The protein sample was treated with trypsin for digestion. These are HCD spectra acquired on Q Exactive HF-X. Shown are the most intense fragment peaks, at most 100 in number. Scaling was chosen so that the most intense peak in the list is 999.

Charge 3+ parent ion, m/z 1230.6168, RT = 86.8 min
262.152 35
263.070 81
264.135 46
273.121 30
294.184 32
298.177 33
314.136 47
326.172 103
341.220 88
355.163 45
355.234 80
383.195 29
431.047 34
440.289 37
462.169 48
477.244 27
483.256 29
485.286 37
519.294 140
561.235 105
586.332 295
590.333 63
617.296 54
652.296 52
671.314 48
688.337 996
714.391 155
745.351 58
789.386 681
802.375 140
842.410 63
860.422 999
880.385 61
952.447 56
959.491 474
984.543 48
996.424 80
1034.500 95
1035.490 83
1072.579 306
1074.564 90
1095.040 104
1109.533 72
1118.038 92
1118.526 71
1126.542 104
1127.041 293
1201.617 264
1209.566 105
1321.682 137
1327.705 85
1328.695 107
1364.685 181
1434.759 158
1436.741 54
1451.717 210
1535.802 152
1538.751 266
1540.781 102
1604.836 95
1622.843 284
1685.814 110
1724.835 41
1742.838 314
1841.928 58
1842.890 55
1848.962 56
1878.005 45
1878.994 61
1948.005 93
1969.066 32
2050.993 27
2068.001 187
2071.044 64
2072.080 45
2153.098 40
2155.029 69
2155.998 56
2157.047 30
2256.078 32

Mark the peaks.
y2 = 262.152 | int SPE = 314.136 | int PEV = 326.172 | int PEQ = 355.163 | b3 = 355.234 | int PEVG = 383.195 | y4 = 477.244 | int KPEQ = 483.256 | int PEVGFS = 617.296 | y6-NH3 = 671.314 | y6 = 688.337 | y7 = 789.386 | y8-H2O = 842.410 | y8 = 860.422 | y9 = 959.491 | b8 = 984.543 | y19^2 = 1034.500 | y10 = 1072.579 | y11 = 1201.617 | b11 = 1321.682 | y12 = 1364.685 | b12 = 1434.759 | y13 = 1451.717 | b13 = 1535.802 | y14 = 1538.751 | b14-H2O = 1604.836 | b14 = 1622.843 | y15 = 1685.814 | y31^2 = 1724.835 | y16 = 1742.838 | b17 = 1948.005 | y19-NH3 = 2050.993 | y19 = 2068.001 | y20 = 2155.029 | y21 = 2256.078

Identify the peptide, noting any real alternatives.
IQLKPEQFSSYLTSPEVGFSSYELVATPNNTSR
Reliability: high

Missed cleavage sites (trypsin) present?
It has none.

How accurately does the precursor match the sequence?
Compared with the calculated m/z (1230.6160), the error amounts to +0.7 ppm.

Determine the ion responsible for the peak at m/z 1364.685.
For m/z 1364.685, the assignment is y12: the last 12 residues (YELVATPNNTSR), charge 1+.